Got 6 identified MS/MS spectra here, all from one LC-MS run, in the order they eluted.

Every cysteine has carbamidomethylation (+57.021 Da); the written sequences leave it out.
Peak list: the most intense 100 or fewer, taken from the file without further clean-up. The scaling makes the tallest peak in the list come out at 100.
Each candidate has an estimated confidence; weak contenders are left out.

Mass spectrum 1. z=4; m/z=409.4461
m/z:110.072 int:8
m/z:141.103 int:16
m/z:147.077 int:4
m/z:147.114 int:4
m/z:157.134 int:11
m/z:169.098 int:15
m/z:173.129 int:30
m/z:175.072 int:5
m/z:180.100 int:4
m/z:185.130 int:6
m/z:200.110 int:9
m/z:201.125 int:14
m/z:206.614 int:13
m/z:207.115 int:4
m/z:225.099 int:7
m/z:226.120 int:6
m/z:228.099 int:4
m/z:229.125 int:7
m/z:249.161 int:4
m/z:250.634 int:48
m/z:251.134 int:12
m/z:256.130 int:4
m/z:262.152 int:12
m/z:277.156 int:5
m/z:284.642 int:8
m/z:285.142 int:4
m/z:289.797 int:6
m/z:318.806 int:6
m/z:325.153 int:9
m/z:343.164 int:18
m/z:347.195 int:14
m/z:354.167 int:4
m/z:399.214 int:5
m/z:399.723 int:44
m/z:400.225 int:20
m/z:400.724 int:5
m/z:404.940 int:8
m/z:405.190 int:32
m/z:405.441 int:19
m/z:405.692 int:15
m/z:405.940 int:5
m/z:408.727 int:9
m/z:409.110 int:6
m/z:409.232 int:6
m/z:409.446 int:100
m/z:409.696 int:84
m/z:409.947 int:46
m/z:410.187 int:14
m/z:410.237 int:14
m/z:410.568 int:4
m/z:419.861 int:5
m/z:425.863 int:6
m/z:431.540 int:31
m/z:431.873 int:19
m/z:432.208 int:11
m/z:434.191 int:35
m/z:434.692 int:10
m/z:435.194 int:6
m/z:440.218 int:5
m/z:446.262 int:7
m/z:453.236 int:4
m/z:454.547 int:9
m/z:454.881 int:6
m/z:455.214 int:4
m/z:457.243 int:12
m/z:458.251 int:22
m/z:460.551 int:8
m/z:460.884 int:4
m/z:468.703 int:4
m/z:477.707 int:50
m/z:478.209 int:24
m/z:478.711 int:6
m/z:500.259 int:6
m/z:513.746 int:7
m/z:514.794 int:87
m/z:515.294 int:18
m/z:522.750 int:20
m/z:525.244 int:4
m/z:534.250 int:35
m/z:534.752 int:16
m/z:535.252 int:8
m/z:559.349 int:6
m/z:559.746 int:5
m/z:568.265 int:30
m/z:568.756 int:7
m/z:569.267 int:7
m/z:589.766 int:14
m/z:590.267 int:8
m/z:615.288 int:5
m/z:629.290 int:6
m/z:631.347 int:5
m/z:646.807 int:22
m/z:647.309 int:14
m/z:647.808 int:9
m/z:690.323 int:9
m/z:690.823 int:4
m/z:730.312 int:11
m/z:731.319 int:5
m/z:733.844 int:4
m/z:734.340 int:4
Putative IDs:
1) PASSPQLSHDDTHSR (0.99)
Formula: C66H103N23O26
Cleavages seen: 12 of 14
Protein: Dystrophin (DMD, P11532)
Protein's organism: Homo sapiens
Assignments: 409.446 (precursor^4) | 409.696 (precursor^4 iso1) | 477.707 (y8^2) | 250.634 (y4^2) | 409.947 (precursor^4 iso2) | 434.191 (y7^2) | 534.250 (y9^2) | 405.190 (precursor-NH3^4) | 431.540 (y11^3) | 173.129 (int. LS-CO) | 478.209 (y8^2 iso1) | 646.807 (y11^2) | 431.873 (y11^3 iso1) | 405.441 (precursor-NH3^4 iso1) | 343.164 (b4) | 534.752 (y9^2 iso1) | 141.103 (a2) | 405.692 (precursor-NH3^4 iso2) | 169.098 (b2) | 647.309 (y11^2 iso1) | 589.766 (y10-NH3^2) | 201.125 (int. LS) | 262.152 (y2) | 251.134 (y4^2 iso1) | 432.208 (y11^3 iso2) | 730.312 (y6) | 434.692 (y7^2 iso1) | 200.110 (y3^2) | 647.808 (y11^2 iso2) | 325.153 (b4-H2O) | 690.323 (y12^2) | 460.551 (y12^3) | 590.267 (y10-NH3^2 iso1) | 404.940 (precursor-H2O^4) | 110.072 (H immonium) | 535.252 (y9^2 iso2) | 225.099 (int. SH) | 226.120 (int. PQ) | 500.259 (y4) | 318.806 (y8^3) | 478.711 (y8^2 iso2) | 289.797 (y7^3) | 435.194 (y7^2 iso2) | 615.288 (y5) | 399.214 (y3) | 440.218 (b5) | 731.319 (y6 iso1) | 405.940 (precursor-NH3^4 iso3) | 175.072 (int. SS) | 559.746 (b11-NH3^2) | 525.244 (y9-H2O^2) | 468.703 (y8-H2O^2) | 460.884 (y12^3 iso1) | 147.077 (int. SS-CO) | 256.130 (b3) | 733.844 (y13^2) | 690.823 (y12^2 iso1) | 734.340 (y13^2 iso1)

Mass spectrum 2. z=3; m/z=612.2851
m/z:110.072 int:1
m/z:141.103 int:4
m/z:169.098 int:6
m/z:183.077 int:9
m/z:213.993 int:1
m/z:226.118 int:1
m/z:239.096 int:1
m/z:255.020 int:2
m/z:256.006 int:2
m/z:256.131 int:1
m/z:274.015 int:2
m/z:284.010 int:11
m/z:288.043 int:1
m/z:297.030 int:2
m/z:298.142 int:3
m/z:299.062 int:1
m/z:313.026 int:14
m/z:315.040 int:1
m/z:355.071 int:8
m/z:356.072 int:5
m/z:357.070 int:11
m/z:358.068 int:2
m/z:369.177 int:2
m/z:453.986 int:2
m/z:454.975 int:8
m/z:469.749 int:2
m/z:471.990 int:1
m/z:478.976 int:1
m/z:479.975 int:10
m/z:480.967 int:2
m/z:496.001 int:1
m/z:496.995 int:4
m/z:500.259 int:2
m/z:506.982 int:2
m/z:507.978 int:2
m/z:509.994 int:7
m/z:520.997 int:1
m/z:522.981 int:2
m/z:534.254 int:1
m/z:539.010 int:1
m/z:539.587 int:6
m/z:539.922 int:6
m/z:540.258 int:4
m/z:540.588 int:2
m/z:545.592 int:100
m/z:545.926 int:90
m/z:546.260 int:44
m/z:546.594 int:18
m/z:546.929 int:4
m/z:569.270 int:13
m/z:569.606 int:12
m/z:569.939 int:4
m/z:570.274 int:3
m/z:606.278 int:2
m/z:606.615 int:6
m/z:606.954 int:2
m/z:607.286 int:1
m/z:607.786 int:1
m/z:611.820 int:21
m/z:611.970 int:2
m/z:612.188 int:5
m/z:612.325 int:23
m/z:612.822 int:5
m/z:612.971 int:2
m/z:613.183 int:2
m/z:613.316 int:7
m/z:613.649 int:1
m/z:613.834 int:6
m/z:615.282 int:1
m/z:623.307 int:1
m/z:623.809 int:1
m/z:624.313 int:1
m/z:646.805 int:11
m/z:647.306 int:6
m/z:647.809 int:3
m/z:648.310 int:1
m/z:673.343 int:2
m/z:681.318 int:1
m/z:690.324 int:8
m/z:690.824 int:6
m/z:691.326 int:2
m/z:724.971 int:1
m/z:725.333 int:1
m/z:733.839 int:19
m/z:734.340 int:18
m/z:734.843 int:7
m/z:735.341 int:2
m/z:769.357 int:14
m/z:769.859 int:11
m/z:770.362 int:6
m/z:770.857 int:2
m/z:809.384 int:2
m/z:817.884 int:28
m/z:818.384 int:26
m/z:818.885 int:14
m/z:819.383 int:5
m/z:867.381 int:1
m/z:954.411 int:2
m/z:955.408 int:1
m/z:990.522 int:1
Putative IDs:
1) (ac)-SAPASSPQLSHDDTHSR (0.90)
Formula: C74H115N25O30
Cleavages seen: 11 of 16
Protein: Dystrophin (DMD, P11532)
Protein's organism: Homo sapiens
Assignments: 545.592 (y15^3) | 545.926 (y15^3 iso1) | 546.260 (y15^3 iso2) | 817.884 (y15^2) | 818.384 (y15^2 iso1) | 733.839 (y13^2) | 734.340 (y13^2 iso1) | 546.594 (y15^3 iso3) | 818.885 (y15^2 iso2) | 769.357 (y14^2) | 569.270 (y16^3) | 569.606 (y16^3 iso1) | 646.805 (y11^2) | 769.859 (y14^2 iso1) | 183.077 (b2-H2O) | 690.324 (y12^2) | 734.843 (y13^2 iso2) | 690.824 (y12^2 iso1) | 770.362 (y14^2 iso2) | 647.306 (y11^2 iso1) | 606.615 (precursor-NH3^3) | 819.383 (y15^2 iso3) | 569.939 (y16^3 iso2) | 298.142 (b3) | 570.274 (y16^3 iso3) | 647.809 (y11^2 iso2) | 606.954 (precursor-NH3^3 iso1) | 691.326 (y12^2 iso2) | 369.177 (b4) | 954.411 (y8) | 770.857 (y14^2 iso3) | 606.278 (precursor-H2O^3) | 735.341 (y13^2 iso3) | 500.259 (y4) | 648.310 (y11^2 iso3) | 256.131 (int. PAS) | 615.282 (y5) | 867.381 (y7) | 681.318 (y12-H2O^2) | 607.286 (precursor-NH3^3 iso2) | 534.254 (y9^2) | 955.408 (y8 iso1) | 110.072 (H immonium) | 725.333 (y13-NH3^2)

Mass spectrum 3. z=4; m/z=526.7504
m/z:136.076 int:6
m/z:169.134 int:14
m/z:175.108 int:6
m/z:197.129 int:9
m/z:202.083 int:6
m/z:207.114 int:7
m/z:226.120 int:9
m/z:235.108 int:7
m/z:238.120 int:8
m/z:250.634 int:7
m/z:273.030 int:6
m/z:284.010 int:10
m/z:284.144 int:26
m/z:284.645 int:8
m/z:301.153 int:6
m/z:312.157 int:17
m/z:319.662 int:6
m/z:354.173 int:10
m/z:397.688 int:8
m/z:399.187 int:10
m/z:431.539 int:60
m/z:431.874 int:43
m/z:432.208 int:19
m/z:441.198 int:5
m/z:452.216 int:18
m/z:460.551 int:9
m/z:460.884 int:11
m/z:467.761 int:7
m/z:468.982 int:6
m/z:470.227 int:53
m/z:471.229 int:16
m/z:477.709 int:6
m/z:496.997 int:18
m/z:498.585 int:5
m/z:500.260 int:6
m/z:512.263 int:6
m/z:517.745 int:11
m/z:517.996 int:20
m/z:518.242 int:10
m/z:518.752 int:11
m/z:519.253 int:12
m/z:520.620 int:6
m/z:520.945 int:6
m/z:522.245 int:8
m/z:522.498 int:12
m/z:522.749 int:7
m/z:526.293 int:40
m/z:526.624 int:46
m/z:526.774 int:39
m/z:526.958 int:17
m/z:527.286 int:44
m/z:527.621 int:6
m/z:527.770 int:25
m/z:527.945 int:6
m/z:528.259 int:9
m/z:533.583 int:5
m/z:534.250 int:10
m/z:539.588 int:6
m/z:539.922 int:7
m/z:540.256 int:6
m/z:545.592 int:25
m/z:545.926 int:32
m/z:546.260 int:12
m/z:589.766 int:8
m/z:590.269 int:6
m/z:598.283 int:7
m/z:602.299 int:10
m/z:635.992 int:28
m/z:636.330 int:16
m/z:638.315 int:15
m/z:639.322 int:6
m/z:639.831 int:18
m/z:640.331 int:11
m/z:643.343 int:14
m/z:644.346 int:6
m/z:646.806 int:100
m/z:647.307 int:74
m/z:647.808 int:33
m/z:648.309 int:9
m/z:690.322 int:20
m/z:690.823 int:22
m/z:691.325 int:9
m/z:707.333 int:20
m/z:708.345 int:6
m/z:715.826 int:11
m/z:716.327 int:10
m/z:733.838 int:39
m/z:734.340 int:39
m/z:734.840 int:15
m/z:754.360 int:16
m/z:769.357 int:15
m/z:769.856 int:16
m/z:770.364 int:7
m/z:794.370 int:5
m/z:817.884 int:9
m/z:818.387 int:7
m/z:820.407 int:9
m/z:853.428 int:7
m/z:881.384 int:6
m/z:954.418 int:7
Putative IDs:
1) PVDSAPASSPQLSHDDTHSR (0.99)
Formula: C86H134N28O34
Cleavages seen: 12 of 19
Protein: Dystrophin (DMD, P11532)
Protein's organism: Homo sapiens
Assignments: 646.806 (y11^2) | 647.307 (y11^2 iso1) | 431.539 (y11^3) | 470.227 (b5) | 431.874 (y11^3 iso1) | 733.838 (y13^2) | 734.340 (y13^2 iso1) | 647.808 (y11^2 iso2) | 545.926 (y15^3 iso1) | 545.592 (y15^3) | 690.823 (y12^2 iso1) | 690.322 (y12^2) | 707.333 (b8-H2O) | 432.208 (y11^3 iso2) | 452.216 (b5-H2O) | 312.157 (b3) | 471.229 (b5 iso1) | 769.856 (y14^2 iso1) | 734.840 (y13^2 iso2) | 769.357 (y14^2) | 638.315 (b7) | 169.134 (a2) | 546.260 (y15^3 iso2) | 522.498 (precursor-NH3^4) | 460.884 (y12^3 iso1) | 534.250 (y9^2) | 399.187 (b4) | 226.120 (int. PQ) | 648.309 (y11^2 iso3) | 691.325 (y12^2 iso2) | 197.129 (b2) | 817.884 (y15^2) | 460.551 (y12^3) | 522.245 (precursor-H2O^4) | 589.766 (y10-NH3^2) | 522.749 (precursor-NH3^4 iso1) | 770.364 (y14^2 iso2) | 250.634 (y4^2) | 598.283 (y10^2) | 818.387 (y15^2 iso1) | 477.709 (y8^2) | 590.269 (y10-NH3^2 iso1) | 639.322 (b7 iso1) | 500.260 (y4) | 794.370 (b9-H2O)

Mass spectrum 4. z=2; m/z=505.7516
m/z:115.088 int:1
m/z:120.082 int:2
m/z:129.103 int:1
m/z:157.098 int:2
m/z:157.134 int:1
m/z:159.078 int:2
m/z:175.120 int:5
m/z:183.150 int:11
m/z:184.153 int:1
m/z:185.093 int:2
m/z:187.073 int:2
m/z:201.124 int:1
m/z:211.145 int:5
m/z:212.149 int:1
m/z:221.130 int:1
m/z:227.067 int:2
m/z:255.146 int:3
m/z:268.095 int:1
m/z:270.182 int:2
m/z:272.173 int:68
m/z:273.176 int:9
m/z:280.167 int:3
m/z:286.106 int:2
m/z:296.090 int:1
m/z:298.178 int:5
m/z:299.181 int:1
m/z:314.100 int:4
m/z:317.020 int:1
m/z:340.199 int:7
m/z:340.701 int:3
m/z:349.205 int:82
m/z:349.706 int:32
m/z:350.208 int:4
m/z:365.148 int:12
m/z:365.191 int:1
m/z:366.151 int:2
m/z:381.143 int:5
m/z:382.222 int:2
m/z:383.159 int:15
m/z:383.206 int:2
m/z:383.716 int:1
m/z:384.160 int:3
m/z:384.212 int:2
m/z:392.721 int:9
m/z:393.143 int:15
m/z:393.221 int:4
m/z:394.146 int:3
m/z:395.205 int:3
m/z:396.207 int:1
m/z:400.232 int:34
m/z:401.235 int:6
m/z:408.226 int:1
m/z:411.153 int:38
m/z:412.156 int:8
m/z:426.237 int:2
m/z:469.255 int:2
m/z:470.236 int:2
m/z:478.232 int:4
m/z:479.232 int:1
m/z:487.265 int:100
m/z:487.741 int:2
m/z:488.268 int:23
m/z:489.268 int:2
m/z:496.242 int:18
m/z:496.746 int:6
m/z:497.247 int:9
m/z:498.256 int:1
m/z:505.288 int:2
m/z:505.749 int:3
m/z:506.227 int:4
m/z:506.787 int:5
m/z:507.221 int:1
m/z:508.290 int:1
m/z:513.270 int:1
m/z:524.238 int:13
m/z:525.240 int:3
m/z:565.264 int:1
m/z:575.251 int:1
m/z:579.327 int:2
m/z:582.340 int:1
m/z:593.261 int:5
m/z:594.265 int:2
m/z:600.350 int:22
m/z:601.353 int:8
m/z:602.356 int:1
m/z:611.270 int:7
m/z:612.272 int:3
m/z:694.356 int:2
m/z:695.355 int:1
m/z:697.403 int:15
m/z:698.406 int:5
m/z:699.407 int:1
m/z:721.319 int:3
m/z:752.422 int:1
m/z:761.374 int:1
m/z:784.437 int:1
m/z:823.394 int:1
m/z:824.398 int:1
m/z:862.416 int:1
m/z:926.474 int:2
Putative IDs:
1) (pyro)-QDSPLSQPR (0.99)
Formula: C42H67N13O16
Cleavages seen: 7 of 8
Protein: Dystrophin (DMD, P11532)
Protein's organism: Homo sapiens
Assignments: 487.265 (y4) | 349.205 (y6^2) | 272.173 (y2) | 411.153 (b4) | 400.232 (y3) | 349.706 (y6^2 iso1) | 488.268 (y4 iso1) | 600.350 (y5) | 496.242 (a5) | 383.159 (a4) | 393.143 (b4-H2O) | 697.403 (y6) | 524.238 (b5) | 183.150 (int. PL-CO) | 392.721 (y7^2) | 273.176 (y2 iso1) | 497.247 (a5 iso1) | 601.353 (y5 iso1) | 412.156 (b4 iso1) | 340.199 (y6-H2O^2) | 611.270 (b6) | 401.235 (y3 iso1) | 698.406 (y6 iso1) | 175.120 (y1) | 298.178 (int. SPL) | 211.145 (int. PL) | 593.261 (b6-H2O) | 393.221 (y7^2 iso1) | 350.208 (y6^2 iso2) | 314.100 (b3) | 255.146 (y2-NH3) | 340.701 (y6-H2O^2 iso1) | 280.167 (int. SPL-H2O) | 525.240 (b5 iso1) | 394.146 (b4-H2O iso1) | 505.749 (precursor^2) | 721.319 (b7-H2O) | 384.160 (a4 iso1) | 612.272 (b6 iso1) | 470.236 (y4-NH3) | 227.067 (b2) | 469.255 (y4-H2O) | 286.106 (a3) | 157.098 (int. SP-CO) | 383.206 (y3-NH3) | 426.237 (int. PLSQ) | 382.222 (y3-H2O) | 185.093 (int. SP) | 489.268 (y4 iso2) | 594.265 (b6-H2O iso1) | 296.090 (b3-H2O) | 201.124 (int. LS) | 582.340 (y5-H2O) | 699.407 (y6 iso2) | 602.356 (y5 iso2) | 784.437 (y7) | 184.153 (int. PL-CO iso1) | 299.181 (int. SPL iso1) | 383.716 (y7-H2O^2) | 212.149 (int. PL iso1)

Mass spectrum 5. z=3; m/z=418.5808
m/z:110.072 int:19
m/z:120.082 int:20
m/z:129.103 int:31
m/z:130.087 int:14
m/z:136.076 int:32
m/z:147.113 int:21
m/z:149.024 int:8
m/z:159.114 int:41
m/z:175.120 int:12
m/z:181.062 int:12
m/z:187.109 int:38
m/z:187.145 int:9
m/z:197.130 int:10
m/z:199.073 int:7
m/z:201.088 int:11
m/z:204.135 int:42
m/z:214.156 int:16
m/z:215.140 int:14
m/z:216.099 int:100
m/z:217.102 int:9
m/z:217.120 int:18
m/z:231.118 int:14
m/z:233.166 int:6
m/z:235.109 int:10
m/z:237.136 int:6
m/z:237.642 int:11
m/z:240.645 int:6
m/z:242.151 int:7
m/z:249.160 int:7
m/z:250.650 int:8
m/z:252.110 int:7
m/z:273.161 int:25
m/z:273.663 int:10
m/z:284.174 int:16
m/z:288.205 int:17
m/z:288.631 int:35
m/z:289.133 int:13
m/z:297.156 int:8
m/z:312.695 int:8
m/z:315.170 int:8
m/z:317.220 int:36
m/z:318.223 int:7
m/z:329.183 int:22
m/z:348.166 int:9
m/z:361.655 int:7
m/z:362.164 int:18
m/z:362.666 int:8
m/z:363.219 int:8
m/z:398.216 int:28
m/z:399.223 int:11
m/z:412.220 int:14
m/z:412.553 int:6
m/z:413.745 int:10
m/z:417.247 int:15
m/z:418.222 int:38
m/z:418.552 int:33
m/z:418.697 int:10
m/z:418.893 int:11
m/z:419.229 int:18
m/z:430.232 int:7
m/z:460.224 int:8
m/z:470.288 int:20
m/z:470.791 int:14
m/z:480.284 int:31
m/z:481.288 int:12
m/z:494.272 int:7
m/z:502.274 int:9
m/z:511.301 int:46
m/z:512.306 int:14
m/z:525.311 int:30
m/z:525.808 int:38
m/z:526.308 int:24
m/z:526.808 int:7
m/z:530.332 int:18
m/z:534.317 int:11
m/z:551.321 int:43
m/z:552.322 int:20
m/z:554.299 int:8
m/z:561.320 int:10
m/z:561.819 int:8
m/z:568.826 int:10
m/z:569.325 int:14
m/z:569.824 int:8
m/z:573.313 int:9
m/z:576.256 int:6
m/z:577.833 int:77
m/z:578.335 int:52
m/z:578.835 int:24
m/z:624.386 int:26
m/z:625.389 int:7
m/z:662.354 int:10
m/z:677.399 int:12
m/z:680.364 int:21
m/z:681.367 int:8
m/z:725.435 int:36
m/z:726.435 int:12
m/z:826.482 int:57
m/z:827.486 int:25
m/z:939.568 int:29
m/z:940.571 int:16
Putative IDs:
1) VSQITTLINHK (0.99)
Formula: C55H96N16O17
Cleavages seen: 10 of 10
Protein: Alpha-catulin (CTNNAL1, Q9UBT7)
Protein's organism: Homo sapiens
Assignments: 216.099 (int. SQ) | 577.833 (y10^2) | 826.482 (y7) | 578.335 (y10^2 iso1) | 511.301 (y4) | 159.114 (a2) | 525.808 (y9-NH3^2) | 187.109 (b2) | 725.435 (y6) | 129.103 (y1-H2O) | 525.311 (y9-H2O^2) | 939.568 (y8) | 398.216 (y3) | 624.386 (y5) | 827.486 (y7 iso1) | 578.835 (y10^2 iso2) | 526.308 (y9-NH3^2 iso1) | 329.183 (int. SQI) | 147.113 (y1) | 470.288 (y8^2) | 110.072 (H immonium) | 214.156 (int. QI-CO) | 940.571 (y8 iso1) | 284.174 (y2) | 569.325 (y10-NH3^2) | 470.791 (y8^2 iso1) | 215.140 (int. IT) | 130.087 (y1-NH3) | 512.306 (y4 iso1) | 726.435 (y6 iso1) | 534.317 (y9^2) | 399.223 (y3 iso1) | 197.130 (int. IT-H2O) | 568.826 (y10-H2O^2) | 413.745 (y7^2) | 217.102 (int. SQ iso1) | 187.145 (int. IT-CO) | 315.170 (b3) | 297.156 (b3-H2O) | 363.219 (y6^2) | 569.824 (y10-NH3^2 iso1) | 312.695 (y5^2) | 625.389 (y5 iso1) | 430.232 (int. SQIT) | 494.272 (y4-NH3) | 242.151 (int. QI) | 526.808 (y9-NH3^2 iso2) | 252.110 (int. NH)

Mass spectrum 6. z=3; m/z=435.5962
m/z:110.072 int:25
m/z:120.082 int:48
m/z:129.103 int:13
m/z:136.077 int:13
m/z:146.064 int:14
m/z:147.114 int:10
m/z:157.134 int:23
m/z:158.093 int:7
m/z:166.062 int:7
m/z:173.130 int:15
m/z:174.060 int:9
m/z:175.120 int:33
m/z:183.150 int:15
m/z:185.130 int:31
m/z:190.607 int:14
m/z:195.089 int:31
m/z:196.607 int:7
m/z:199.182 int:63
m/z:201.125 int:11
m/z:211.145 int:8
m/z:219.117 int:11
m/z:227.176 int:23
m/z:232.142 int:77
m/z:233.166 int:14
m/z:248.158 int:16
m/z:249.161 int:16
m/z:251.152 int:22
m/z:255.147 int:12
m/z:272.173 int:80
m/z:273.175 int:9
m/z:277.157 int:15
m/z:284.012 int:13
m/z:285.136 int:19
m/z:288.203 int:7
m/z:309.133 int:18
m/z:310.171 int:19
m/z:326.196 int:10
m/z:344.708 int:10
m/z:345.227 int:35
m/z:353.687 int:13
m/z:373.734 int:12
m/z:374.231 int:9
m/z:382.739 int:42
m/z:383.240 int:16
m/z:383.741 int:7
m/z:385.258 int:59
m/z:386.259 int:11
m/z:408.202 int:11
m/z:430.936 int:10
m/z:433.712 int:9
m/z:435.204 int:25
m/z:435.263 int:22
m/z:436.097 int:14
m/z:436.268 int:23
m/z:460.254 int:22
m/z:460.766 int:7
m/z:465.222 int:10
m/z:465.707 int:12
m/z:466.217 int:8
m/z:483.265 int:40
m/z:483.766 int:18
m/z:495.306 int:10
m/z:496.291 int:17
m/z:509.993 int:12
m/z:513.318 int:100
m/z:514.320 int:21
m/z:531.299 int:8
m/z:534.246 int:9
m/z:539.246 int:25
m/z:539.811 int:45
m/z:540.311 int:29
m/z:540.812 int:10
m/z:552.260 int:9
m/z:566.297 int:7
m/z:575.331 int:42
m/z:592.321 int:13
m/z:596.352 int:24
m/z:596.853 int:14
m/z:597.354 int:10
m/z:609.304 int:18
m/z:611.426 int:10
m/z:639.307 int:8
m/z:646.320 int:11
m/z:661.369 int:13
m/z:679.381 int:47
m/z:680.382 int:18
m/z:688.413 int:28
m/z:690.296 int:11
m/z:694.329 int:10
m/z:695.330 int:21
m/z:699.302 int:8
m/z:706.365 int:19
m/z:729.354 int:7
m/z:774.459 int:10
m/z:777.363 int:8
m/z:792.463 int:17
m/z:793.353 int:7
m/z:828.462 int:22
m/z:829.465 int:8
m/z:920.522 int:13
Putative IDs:
1) LLLHDSIQIPR (0.99)
Formula: C59H101N17O16
Cleavages seen: 9 of 10
Protein: Dystrophin (DMD, P11532)
Protein's organism: Homo sapiens
Assignments: 513.318 (y4) | 272.173 (y2) | 199.182 (a2) | 385.258 (y3) | 679.381 (b6) | 539.811 (y9^2) | 483.265 (y8^2) | 175.120 (y1) | 540.311 (y9^2 iso1) | 110.072 (H immonium) | 596.352 (y10^2) | 227.176 (b2) | 828.462 (y7) | 514.320 (y4 iso1) | 680.382 (b6 iso1) | 483.766 (y8^2 iso1) | 792.463 (b7) | 496.291 (y4-NH3) | 596.853 (y10^2 iso1) | 661.369 (b6-H2O) | 920.522 (b8) | 255.147 (y2-NH3) | 386.259 (y3 iso1) | 597.354 (y10^2 iso2) | 774.459 (b7-H2O) | 540.812 (y9^2 iso2) | 495.306 (y4-H2O) | 273.175 (y2 iso1) | 829.465 (y7 iso1) | 531.299 (y9-NH3^2) | 460.766 (b8^2) | 158.093 (y1-NH3)

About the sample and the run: Sample organism: Homo sapiens. Frag. method: HCD.